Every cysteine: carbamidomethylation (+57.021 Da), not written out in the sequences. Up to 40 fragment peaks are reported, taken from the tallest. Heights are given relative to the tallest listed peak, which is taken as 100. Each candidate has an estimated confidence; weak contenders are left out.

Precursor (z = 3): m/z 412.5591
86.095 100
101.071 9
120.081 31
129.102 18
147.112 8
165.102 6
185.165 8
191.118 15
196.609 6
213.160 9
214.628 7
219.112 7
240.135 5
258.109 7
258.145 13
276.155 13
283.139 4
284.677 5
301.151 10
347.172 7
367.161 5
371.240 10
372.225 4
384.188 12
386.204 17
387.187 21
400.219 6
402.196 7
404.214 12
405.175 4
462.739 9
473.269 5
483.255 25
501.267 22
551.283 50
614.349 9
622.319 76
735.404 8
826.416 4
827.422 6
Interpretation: GKDVTIAFQEK [secure, 99%]
Modified residues: none | Chemical formula: C55H90N14O18 | Theoretical neutral mass: 1234.6558 Da | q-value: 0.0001 | Source protein: J domain-containing protein (SMACR_07415, A0A8S8ZLT3) | Protein's organism: Sordaria macrospora | Measured neutral mass: 1234.655 Da | Order not shown by the fragments: G1-D3
Fragment annotation: 86.095 is L/I immonium, 101.071 is Q immonium, 120.081 is F immonium, 129.102 is y1-H2O, 147.112 is y1, 191.118 is internal AF-CO, 219.112 is internal AF, 258.109 is internal QE, 258.145 is y2-H2O, 276.155 is y2, 283.139 is b3-H2O, 301.151 is b3, 347.172 is internal AFQ, 372.225 is a4, 386.204 is y3-H2O, 387.187 is y3-NH3, 400.219 is b4, 404.214 is y3, 405.175 is internal FQE, 473.269 is a5, 483.255 is b5-H2O, 501.267 is b5, 551.283 is y4, 614.349 is b6, 622.319 is y5, 735.404 is y6

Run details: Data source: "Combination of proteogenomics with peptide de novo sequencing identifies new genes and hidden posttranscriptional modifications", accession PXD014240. The sample was sourced from Sordaria macrospora. Recorded for this sample: strain: R19027 (wild type); genotype: wild type; genome: PRJNA391581; material: mycelium; time: 7 days; medium: BMM liquid medium; method: trypsin digestion, pH 8. Proteolysis was carried out with trypsin.